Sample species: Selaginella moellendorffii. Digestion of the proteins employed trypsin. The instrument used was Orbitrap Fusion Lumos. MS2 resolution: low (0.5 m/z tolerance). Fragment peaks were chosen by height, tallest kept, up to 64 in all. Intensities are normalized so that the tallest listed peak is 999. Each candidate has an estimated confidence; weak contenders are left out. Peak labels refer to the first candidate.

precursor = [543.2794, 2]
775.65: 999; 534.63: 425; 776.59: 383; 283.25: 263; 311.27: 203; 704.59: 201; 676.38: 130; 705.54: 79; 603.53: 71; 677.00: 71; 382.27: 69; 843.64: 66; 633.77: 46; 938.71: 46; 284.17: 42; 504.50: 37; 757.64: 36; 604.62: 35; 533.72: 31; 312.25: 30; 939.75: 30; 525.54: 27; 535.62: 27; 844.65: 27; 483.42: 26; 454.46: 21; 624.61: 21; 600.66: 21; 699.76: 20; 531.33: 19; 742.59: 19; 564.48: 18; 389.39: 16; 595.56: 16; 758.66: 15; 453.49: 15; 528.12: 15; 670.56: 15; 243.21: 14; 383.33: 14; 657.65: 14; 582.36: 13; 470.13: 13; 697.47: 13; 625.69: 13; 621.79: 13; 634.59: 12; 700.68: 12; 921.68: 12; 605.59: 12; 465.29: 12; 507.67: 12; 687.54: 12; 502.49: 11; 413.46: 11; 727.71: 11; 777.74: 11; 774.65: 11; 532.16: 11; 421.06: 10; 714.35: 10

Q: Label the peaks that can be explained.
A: y4 504.50, y5 603.53, y6 704.59, y7 775.65, y8 938.71, b2 311.27, b3 382.27, b4 483.42, y7-H2O 757.64, a2 283.25, parent-H2O(2+) 534.63, b3 13C 383.33, y5 13C 604.62, y6 13C 705.54, y7-H2O 13C 758.66, y7 13C 776.59

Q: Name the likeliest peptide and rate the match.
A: FYATVDLEK
Probability correct: 0.99

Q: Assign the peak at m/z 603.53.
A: m/z: 603.53 | Ion: y5 | Description: the last 5 residues (VDLEK), charge 1+